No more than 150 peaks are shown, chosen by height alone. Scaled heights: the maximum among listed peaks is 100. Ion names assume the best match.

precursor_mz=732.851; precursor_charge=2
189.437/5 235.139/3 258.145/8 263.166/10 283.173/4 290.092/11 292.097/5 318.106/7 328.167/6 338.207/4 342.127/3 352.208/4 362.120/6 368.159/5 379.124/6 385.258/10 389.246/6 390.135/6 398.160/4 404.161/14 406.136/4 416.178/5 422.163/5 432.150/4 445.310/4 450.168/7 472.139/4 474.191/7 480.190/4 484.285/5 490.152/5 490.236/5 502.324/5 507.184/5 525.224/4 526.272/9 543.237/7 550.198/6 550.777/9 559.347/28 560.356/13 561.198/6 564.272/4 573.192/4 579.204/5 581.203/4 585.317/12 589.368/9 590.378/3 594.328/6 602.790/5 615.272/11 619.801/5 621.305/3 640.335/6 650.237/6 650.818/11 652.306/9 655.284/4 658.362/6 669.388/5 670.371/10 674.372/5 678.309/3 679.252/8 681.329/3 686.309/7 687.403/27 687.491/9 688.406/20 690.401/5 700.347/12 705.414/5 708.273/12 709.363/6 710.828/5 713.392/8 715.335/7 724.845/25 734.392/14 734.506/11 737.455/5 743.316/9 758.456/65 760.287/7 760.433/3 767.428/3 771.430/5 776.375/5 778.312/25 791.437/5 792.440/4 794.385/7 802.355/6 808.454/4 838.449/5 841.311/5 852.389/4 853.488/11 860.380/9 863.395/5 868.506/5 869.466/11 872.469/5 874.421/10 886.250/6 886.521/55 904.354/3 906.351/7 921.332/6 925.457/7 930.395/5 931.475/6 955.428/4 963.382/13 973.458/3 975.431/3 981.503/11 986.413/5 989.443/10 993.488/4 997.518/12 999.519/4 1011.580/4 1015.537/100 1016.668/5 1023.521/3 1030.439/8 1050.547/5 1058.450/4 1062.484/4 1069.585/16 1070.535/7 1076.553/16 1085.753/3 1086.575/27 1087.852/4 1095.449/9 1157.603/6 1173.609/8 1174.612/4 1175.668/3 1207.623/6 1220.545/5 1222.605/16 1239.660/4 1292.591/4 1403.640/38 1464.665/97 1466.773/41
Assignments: 258.145 [y2-H2O], 292.097 [b3], 379.124 [b4], 389.246 [y3], 416.178 [int SAEQ], 432.150 [b5-H2O], 450.168 [b5], 502.324 [y4], 559.347 [y5], 561.198 [b6-H2O], 579.204 [b6], 669.388 [y6-H2O], 670.371 [y6-NH3], 687.403 [y6], 688.406 [y6 M+1], 760.287 [b8-H2O], 778.312 [b8], 868.506 [y8-H2O], 869.466 [y8-NH3], 906.351 [b9], 963.382 [b10], 997.518 [y9-H2O], 1015.537 [y9], 1058.450 [b11-H2O], 1086.575 [y10], 1173.609 [y11], 1174.612 [y11 M+1]
Possible peptides:
#1 AGM[Dioxidation]SAEQAQGLLEK (prob. 85%)
#2 something unlisted (prob. 15%)
Modifications: dioxidation on M3
Elemental formula: C59H101N17O24S
Cleavages seen: 8 of 13
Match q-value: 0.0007
From protein: Glutathione S-transferase kappa 1 (GSTK1, Q9Y2Q3)
Location: 145-158
Residues the ladder does not order: A1-M3, Q7-A8, L12-K14

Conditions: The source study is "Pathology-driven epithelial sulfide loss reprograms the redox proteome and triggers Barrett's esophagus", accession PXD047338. The sample was obtained from Homo sapiens. The study examines protein persulfidation and total proteome changes in esophageal epithelium across healthy squamous, reflux-exposed (GERD) and metaplastic (Barrett's esophagus) tissue from patients. Experimental models altering hydrogen sulfide levels are also used. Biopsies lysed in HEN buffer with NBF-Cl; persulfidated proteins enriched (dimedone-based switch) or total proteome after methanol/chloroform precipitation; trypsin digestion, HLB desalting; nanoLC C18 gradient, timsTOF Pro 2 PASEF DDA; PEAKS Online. Recorded for this sample: material: esophageal biopsy. The peptides result from digestion with trypsin. Analysis was carried out on timsTOF Pro 2.